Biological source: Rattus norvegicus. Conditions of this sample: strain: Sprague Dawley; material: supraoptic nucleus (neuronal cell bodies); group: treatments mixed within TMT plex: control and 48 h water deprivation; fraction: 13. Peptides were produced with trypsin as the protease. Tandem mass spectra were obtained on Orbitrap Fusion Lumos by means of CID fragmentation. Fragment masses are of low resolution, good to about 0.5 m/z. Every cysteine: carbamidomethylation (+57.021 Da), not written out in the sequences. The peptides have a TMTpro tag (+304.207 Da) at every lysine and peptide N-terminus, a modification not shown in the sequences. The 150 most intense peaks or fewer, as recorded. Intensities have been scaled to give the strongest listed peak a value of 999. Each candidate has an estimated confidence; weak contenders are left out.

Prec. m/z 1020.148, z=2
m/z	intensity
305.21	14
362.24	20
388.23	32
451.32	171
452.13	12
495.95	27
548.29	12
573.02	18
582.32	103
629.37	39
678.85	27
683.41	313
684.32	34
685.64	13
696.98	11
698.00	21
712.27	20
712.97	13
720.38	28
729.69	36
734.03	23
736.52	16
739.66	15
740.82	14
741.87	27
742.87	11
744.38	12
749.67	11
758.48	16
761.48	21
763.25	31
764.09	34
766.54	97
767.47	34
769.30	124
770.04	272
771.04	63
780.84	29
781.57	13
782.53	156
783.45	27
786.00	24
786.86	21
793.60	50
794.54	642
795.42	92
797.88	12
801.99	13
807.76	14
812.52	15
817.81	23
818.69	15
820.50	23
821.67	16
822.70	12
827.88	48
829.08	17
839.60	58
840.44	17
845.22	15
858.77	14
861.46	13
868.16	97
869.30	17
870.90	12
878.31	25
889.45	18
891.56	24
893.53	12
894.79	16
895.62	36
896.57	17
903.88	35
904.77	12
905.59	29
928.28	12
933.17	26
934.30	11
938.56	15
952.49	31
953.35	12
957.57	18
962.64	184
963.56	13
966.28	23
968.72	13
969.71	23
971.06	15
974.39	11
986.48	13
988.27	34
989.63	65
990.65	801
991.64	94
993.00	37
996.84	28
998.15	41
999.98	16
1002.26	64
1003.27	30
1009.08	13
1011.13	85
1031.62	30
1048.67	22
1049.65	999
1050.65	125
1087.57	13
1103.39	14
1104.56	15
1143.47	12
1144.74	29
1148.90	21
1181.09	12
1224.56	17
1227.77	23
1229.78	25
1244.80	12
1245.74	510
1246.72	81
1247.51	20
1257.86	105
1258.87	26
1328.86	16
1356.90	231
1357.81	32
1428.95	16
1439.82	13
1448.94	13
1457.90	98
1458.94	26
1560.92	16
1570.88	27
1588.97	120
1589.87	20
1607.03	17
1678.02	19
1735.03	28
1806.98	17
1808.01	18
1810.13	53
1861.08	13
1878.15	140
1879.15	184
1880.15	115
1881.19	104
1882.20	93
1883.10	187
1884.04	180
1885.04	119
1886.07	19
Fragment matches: b1 at 362.24, y1 at 451.32, y1 iso1 at 452.13, y2 at 582.32, y3 at 683.41, y3 iso1 at 684.32, a2 at 766.54, y4 at 782.53, y4 iso1 at 783.45, b2 at 794.54, b2 iso1 at 795.42, y10^2 at 839.60, b3 at 891.56, y5 at 895.62, y5 iso1 at 896.57, y6 at 952.49, y6 iso1 at 953.35, a4 at 962.64, b4 at 990.65, b4 iso1 at 991.64, prec-H2O^2 at 1011.13, y7-H2O at 1031.62, y7 at 1049.65, y7 iso1 at 1050.65, b6 at 1144.74, y9-H2O at 1227.77, a7 at 1229.78, y9 at 1245.74, y9 iso1 at 1246.72, b7 at 1257.86, b7 iso1 at 1258.87, b8 at 1356.90, b8 iso1 at 1357.81, b9 at 1457.90, b9 iso1 at 1458.94, b10-H2O at 1570.88, b10 at 1588.97, b10 iso1 at 1589.87
Ranked matches: {"GKPVPGLVTMK": "99%"}
PTMs: only the fixed ones
Elemental formula: C75[13C]21H166N16[15N]6O22S
Monoisotopic mass: 2038.2794 Da
Intensity explained: 59%
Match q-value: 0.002
Measured neutral mass: 2038.281 Da
Order not fixed by the main ion series: none